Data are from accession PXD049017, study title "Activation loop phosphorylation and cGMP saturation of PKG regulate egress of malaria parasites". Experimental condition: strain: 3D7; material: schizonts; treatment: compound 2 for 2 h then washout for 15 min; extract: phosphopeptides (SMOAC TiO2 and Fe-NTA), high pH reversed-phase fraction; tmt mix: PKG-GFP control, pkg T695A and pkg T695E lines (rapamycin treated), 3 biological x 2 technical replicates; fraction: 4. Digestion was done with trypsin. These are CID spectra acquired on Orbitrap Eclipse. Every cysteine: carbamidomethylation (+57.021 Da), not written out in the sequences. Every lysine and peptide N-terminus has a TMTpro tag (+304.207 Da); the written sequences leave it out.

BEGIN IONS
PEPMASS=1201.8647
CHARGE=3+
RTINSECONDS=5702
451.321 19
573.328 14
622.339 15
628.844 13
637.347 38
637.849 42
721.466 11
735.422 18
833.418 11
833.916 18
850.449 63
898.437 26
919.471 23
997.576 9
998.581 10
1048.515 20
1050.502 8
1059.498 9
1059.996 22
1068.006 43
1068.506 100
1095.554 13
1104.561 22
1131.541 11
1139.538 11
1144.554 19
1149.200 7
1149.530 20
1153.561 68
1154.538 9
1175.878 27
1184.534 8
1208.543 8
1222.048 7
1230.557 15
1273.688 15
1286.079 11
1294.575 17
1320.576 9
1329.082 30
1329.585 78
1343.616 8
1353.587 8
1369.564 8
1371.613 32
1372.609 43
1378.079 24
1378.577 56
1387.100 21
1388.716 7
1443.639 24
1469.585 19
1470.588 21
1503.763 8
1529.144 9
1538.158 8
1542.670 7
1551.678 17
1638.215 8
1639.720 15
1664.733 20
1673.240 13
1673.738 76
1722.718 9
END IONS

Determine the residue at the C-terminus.
It is lysine (K).

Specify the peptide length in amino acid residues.
23 residues.

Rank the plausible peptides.
- TSELDS[Phospho]ECYPNEEYNDEFFENRK - 0.99

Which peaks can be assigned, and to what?
451.321 = y1 | 721.466 = y3 | 997.576 = y5 | 1273.688 = y7 | 637.347 = y7 2+ | 1388.716 = y8 | 833.418 = y10 2+ | 1068.006 = y14 2+ | 1149.530 = y15 2+ | 622.339 = b3 | 735.422 = b4 | 850.449 = b5 | 1469.585 = b9 | 1059.498 = y14-NH3 2+ | 919.471 = b6-H3PO4 | 1048.515 = b7-H3PO4 | 1208.543 = b8-H3PO4 | 1371.613 = b9-H3PO4 | 637.849 = y7 2+ 13C | 833.916 = y10 2+ 13C | 998.581 = y5 13C | 1059.996 = y14-NH3 2+ 13C | 1068.506 = y14 2+ 13C | 1372.609 = b9-H3PO4 13C | 1470.588 = b9 13C

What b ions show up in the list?
b3, b4, b5 and b9.

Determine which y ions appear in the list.
y1, y3, y5, y7, y8, y10, y14 and y15.

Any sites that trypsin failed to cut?
Count: 1. Location: after R22.

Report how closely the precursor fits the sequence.
A theoretical m/z of 1201.8633 puts the error at +1.1 ppm.